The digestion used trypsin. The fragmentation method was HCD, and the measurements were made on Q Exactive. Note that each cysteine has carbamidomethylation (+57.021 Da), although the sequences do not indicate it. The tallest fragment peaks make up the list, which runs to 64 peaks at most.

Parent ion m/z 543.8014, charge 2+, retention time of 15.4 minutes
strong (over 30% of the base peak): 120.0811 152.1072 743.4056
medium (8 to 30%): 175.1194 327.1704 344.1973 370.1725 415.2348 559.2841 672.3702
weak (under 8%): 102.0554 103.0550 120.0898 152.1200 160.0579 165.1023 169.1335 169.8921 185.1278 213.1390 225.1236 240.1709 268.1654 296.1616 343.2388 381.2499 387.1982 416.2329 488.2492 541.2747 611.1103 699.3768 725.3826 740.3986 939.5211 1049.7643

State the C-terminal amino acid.
It is arginine (R).

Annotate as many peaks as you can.
  120.0811 imm F
  175.1194 y1
  185.1278 AI internal
  240.1709 K[+68.0262]A-28 internal
  268.1654 K[+68.0262]A internal
  327.1704 b2-17
  344.1973 b2
  370.1725 y3-17
  381.2499 K[+68.0262]AI internal
  387.1982 y3
  415.2348 b3
  488.2492 y4
  541.2747 y5-18
  559.2841 y5
  672.3702 y6
  743.4056 y7
  939.5211 y8

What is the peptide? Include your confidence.
  FK[+68.0262]AIATPDR (99%)

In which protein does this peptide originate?
Cytochrome bo(3) ubiquinol oxidase subunit 2 (cyoA, P0ABJ1), residues 220 to 228.

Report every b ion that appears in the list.
b2 and b3.

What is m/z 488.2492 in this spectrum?
m/z 488.2492: y4, the last 4 residues (TPDR), charge 1+.

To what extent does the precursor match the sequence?
Referenced to the computed m/z of 543.8007, the error is +1.2 ppm.